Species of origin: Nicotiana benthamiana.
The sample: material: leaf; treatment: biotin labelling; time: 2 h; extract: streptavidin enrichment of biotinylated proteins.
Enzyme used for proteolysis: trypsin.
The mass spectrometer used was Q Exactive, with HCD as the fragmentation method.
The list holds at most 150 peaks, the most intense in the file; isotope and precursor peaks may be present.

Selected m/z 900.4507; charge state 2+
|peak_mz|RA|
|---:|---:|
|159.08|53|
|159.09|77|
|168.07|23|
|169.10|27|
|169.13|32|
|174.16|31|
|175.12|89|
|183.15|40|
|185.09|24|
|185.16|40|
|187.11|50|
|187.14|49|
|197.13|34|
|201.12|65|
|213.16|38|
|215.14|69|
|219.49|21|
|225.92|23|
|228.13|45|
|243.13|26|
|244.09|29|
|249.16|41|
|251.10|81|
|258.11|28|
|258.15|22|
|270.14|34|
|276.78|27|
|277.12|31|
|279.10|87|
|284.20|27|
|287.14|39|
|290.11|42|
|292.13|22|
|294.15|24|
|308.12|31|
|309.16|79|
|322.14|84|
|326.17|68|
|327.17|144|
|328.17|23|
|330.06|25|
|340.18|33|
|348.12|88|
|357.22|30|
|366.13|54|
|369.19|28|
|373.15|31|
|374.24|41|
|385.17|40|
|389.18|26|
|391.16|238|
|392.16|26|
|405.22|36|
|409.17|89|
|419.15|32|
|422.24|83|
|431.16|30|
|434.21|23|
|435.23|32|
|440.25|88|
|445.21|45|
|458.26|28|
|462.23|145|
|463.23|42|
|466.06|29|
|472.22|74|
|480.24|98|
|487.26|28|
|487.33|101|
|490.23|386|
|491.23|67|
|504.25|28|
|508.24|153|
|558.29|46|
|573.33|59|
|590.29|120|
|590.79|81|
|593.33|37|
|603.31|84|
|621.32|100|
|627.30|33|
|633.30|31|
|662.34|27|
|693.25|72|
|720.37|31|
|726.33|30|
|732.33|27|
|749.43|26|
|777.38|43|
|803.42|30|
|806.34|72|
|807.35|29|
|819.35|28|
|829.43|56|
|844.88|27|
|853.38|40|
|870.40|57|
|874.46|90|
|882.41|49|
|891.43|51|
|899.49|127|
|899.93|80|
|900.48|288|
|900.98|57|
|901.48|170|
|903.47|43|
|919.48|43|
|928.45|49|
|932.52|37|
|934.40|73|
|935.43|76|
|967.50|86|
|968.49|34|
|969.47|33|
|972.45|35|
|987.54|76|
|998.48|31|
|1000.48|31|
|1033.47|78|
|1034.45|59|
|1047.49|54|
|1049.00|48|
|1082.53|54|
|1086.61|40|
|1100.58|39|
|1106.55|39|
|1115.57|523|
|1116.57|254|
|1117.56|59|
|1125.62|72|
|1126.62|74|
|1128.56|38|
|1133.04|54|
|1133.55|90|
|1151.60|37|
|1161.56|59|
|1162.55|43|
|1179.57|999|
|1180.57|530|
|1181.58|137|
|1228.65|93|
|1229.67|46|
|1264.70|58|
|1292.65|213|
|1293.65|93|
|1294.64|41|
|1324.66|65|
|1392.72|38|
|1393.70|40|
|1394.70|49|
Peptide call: TGYSVIPDAM(+15.99)FDIQVK
Certainty: 0.99
Mods: oxidation on M10
Chemical formula: C81H126N18O26S
Mass error: +3.2 ppm
Backbone bonds with an ion: 10 of 15
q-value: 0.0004
Order taken from the database: T1-G2, A9-M10, F11-D12, Q14-K16
Fragment matches:
159.08 b2
290.11 int(GYS-H2O)
294.15 a3
308.12 int(GYS)
322.14 b3
326.17 int(IPD)
357.22 y3-NH3
374.24 y3
391.16 b4-H2O
392.16 b4-H2O isotope
409.17 b4
431.16 int(PDAM(+15.99))
480.24 a5
487.33 y4
490.23 b5-H2O
491.23 b5-H2O isotope
504.25 int(FDIQ)
508.24 b5
590.29 y10++
590.79 y10++ isotope
593.33 a6
603.31 b6-H2O
621.32 b6
693.25 int(PDAM(+15.99)FD)
749.43 y6
891.43 prec-H2O++
967.50 y8
1033.47 b10-H2O
1082.53 y9
1115.57 y10-CH4SO
1116.57 y10-CH4SO isotope
1161.56 y10-H2O
1179.57 y10
1180.57 y10 isotope
1181.58 y10 2nd isotope
1292.65 y11
1293.65 y11 isotope